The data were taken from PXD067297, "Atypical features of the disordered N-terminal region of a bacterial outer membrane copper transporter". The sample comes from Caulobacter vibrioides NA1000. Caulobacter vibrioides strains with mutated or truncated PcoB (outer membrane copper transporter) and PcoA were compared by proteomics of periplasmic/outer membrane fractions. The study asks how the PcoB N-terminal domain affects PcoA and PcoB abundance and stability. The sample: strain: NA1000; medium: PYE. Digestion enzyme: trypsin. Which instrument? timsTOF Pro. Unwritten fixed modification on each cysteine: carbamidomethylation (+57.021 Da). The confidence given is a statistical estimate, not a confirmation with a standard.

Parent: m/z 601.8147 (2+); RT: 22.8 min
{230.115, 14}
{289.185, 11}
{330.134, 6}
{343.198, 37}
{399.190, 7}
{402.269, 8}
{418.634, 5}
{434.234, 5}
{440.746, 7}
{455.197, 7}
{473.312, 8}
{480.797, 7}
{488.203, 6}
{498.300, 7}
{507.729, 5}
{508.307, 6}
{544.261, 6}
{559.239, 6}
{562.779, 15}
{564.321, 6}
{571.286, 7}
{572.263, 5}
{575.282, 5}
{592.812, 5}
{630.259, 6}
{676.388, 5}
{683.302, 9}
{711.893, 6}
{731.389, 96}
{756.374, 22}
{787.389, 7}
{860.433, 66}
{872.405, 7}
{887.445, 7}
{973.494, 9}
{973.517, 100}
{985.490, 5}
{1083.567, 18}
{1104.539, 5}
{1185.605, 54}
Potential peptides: {"TQLEQ(deam)EALAAK": "firm"}
Monoisotopic mass: 1201.6190 Da | Protein: Stomatin/prohibitin-related protein (CCNA_02619, A0A0H3CA87) | Residues: 227-237 | Measured neutral mass: 1201.615 Da | Residues whose order the peaks leave open: T1-Q2, Q5-E6, A10-K11
Fragment annotation: 230.115 b2, 289.185 y3, 343.198 b3, 402.269 y4, 473.312 y5, 592.812 prec-H2O^2, 731.389 y7, 860.433 y8, 973.517 y9, 985.490 b9, 1083.567 y10-H2O